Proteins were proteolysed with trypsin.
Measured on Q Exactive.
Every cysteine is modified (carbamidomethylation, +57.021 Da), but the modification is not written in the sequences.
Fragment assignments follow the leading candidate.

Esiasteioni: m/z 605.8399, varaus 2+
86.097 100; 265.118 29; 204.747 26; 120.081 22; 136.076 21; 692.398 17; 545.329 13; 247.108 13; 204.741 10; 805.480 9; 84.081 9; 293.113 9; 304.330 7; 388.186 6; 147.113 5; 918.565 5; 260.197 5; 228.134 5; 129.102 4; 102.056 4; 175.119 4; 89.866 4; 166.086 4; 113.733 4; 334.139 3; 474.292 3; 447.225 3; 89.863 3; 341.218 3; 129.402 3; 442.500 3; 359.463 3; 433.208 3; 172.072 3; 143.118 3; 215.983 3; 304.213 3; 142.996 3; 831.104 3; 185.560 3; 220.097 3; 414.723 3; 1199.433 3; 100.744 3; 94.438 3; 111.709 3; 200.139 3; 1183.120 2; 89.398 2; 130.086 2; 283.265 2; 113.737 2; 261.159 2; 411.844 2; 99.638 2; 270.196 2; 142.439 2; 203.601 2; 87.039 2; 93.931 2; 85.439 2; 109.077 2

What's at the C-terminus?
Lysine, symbol K.

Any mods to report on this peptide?
No, nothing to report.

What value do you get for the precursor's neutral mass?
Multiplying (m/z − 1.00728) by 2 gives a neutral mass of 1209.665 Da.

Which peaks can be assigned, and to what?
y1 147.113 | y2 260.197 | y4 474.292 | y5 545.329 | y6 692.398 | y7 805.480 | y8 918.565 | b2 293.113 | y1-H2O 129.102 | y1-NH3 130.086 | b3-H2O 388.186 | a1 102.056 | a2 265.118 | int. LF 261.159 | int. FAD 334.139 | int. FADV 433.208 | int. LFAD 447.225 | immonium K-NH3 84.081 | immonium L/I 86.097 | immonium F 120.081 | immonium Y 136.076

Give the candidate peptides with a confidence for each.
EYLLFADVLK
Certainty: 99%

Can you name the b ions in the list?
b2.

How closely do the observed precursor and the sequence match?
A theoretical m/z of 605.8395 puts the error at +0.6 ppm.